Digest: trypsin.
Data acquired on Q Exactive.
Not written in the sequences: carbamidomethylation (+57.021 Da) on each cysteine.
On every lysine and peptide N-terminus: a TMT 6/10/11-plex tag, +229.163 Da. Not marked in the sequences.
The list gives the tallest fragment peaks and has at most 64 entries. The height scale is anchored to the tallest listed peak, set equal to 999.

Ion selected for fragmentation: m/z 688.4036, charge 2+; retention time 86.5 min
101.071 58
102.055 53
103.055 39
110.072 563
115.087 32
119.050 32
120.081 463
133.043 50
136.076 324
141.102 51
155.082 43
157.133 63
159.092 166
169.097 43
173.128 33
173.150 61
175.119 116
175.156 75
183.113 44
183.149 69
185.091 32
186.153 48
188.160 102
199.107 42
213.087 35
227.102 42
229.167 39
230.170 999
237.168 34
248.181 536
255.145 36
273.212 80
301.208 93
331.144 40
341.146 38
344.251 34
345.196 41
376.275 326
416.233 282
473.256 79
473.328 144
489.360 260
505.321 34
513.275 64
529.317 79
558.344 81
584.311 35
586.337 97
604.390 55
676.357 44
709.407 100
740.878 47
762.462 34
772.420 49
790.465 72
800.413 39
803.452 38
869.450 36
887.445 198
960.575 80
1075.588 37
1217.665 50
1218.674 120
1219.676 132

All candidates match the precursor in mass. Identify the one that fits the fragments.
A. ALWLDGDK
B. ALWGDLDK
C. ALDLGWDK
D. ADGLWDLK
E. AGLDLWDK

D = ADGLWDLK. b and y ions matched: 3 for A, 5 for B, 4 for C, 12 for D and 5 for E.

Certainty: firm
Marked peaks:
159.092  imm. W
230.170  tag ion
273.212  a1
301.208  b1
376.275  y1
416.233  b2
473.256  b3
489.360  y2
558.344  a4
586.337  b4
604.390  y3
772.420  b5
790.465  y4
887.445  b6
960.575  y6
1075.588  y7